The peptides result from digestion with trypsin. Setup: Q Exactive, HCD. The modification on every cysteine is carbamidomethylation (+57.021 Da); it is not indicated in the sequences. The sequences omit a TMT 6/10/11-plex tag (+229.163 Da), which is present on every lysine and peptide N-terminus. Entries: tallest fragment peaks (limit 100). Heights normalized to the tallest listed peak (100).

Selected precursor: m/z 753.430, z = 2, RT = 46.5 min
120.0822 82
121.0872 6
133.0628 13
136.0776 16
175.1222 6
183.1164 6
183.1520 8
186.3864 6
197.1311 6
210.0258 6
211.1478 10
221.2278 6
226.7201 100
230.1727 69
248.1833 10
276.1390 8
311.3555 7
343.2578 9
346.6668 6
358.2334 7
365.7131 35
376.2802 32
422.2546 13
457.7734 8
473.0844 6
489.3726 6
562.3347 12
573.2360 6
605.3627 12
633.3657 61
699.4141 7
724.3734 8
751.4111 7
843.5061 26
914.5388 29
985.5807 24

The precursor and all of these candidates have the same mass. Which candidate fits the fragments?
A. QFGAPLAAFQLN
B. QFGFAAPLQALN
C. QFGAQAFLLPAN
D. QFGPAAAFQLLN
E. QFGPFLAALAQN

The answer is A, QFGAPLAAFQLN. Matching b and y ions: 6 for A, 3 for B, 4 for C, 3 for D and 3 for E.

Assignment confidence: 0.99
Assigned peaks: Imm-F at 120.0822 | Imm-F isotope at 121.0872 | y1 at 133.0628 | intact tag at 230.1727 | int(FGA) at 276.1390 | b1 at 358.2334 | a4 at 605.3627 | b4 at 633.3657 | b6 at 843.5061 | b7 at 914.5388 | b8 at 985.5807